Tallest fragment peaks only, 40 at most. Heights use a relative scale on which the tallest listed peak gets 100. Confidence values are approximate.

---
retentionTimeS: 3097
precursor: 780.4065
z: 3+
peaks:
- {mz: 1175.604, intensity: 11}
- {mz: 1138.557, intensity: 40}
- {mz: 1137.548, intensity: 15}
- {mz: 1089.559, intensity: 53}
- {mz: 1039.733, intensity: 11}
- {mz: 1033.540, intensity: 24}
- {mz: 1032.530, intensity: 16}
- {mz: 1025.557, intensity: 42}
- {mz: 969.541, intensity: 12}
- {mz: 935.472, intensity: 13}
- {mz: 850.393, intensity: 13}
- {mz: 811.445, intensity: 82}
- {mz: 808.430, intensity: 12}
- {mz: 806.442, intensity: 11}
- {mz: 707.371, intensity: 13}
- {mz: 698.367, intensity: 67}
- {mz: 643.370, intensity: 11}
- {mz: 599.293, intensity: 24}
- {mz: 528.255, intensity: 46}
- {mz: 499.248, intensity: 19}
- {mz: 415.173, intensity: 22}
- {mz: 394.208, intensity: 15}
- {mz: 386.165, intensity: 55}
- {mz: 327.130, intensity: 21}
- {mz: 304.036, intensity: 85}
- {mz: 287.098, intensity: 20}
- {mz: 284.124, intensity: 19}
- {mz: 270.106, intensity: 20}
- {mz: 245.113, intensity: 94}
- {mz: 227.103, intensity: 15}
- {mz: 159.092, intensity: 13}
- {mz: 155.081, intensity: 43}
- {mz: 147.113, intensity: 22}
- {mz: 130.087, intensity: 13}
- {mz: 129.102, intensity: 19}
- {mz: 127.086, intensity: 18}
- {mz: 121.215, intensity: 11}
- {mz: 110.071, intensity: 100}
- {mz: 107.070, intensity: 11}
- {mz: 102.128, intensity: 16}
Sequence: NYHIAVLPGDGIGPEVM[+15.9949]TQALK
Confidence: 99%
Mods: oxidation on M17
Molecular formula: C104H167N27O32S
Calculated monoisotopic mass: 2338.1991 Da
Error: -0.6 ppm
Intensity explained: 58%
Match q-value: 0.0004
Source protein: 3-isopropylmalate dehydrogenase (leuB, Q8X9Z9)
Species: Escherichia coli
Assignments:
- imm(H), 110.071
- b7+, 811.445
- b6+, 698.367
- y10+, 1089.559
- b4+, 528.255
- internal-PG, 155.081
- y10-CH4SO+, 1025.557
- b5+, 599.293
- y1+, 147.113
- b3+, 415.173
- internal-PGDG, 327.130
- internal-PGD, 270.106
- y1-H2O+, 129.102
- internal-GPE, 284.124
- internal-PG-CO, 127.086
- y9+, 1032.530
- internal-PE, 227.103
- y8+, 935.472
- y1-NH3+, 130.087
- y6+, 707.371
- y7+, 806.442

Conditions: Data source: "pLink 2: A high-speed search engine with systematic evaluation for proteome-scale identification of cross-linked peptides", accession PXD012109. Sample species: Escherichia coli. The proteins had been digested by trypsin. The fragmentation method was HCD, and the measurements were made on Q Exactive.